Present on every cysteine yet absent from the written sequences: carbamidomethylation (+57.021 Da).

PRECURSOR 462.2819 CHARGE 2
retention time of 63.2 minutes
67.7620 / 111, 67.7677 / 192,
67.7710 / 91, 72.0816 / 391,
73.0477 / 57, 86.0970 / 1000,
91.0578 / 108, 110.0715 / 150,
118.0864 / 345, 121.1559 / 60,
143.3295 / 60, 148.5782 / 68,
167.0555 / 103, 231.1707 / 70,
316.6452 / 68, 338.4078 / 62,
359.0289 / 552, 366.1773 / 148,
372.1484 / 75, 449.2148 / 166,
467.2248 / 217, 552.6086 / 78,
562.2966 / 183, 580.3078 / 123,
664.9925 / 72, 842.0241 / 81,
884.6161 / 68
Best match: DLHTLILV
Conf.: very high
PTMs: none
Molecular formula: C43H74N10O12
Calculated mass: 922.5488 Da
Precursor mass error: +0.5 ppm
Explained intensity: 59%
Bonds covered: 5 of 7
From protein: Decorin (Dcn, Q01129)
Cleavage: one end was not made by the enzyme
Order not fixed by the main ion series: D1-H3
Peak labels: [(72.0816, "immonium V"), (86.0970, "immonium L/I"), (110.0715, "immonium H"), (118.0864, "y1"), (231.1707, "y2"), (366.1773, "b3"), (449.2148, "b4-H2O"), (467.2248, "b4"), (562.2966, "b5-H2O"), (580.3078, "b5")]

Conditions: Material from Rattus rattus was analysed. Experimental condition: material: limb bone; extract: acid-insoluble guanidine hydrochloride extract. The digest was prepared with trypsin. Instrument = Q Exactive HF.